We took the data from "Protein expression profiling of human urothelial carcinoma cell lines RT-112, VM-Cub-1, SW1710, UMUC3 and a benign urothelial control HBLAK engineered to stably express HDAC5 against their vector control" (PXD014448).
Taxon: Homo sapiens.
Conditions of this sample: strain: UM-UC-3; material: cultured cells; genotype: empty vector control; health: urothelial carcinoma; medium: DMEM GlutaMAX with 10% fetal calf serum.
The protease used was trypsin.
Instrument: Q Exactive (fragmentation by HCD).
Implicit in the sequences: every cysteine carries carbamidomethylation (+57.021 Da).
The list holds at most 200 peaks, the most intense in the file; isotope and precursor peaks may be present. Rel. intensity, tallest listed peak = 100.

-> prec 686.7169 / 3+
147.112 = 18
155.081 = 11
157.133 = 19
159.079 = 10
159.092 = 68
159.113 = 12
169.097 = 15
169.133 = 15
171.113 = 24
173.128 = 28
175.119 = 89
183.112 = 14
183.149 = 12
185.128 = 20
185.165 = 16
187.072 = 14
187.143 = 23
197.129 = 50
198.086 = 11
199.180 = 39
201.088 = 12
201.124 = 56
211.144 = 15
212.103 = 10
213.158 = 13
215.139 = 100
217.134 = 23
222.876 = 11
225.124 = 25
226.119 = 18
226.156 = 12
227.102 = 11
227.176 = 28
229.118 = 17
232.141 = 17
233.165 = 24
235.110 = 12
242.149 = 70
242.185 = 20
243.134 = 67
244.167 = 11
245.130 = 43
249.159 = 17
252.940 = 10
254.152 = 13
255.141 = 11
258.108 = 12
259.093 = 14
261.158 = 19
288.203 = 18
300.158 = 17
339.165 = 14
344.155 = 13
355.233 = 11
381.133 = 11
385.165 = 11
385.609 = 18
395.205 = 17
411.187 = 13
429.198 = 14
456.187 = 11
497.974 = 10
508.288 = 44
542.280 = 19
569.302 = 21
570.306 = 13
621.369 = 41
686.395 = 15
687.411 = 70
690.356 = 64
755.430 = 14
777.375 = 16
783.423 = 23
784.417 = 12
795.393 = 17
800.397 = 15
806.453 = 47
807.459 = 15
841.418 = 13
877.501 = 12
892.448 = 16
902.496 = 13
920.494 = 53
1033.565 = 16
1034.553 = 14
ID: LQIADELLEINGQILYGR (very high)
PTMs: none; Elemental formula: C92H152N24O29; Theoretical neutral mass: 2057.1157 Da; Share of listed intensity explained: 26%; Cleavages seen: 11 of 17; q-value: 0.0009; Protein: Multiple PDZ domain protein (MPDZ, O75970); Position in protein: 1392-1409; Protein's organism: Homo sapiens; Measured neutral mass: 2057.129 Da; Order not fixed by the main ion series: L1-Q2, A4-L7, L8-E9, G12-Q13
Ion assignments:
mz,ion
175.119,y1
232.141,y2
395.205,y3
508.288,y4
621.369,y5
806.453,y7
920.494,y8
1033.565,y9
242.149,b2
355.233,b3
783.423,b7
225.124,b2-17
755.430,a7
300.158,internal IAD
429.198,internal IADE
807.459,y7 isotope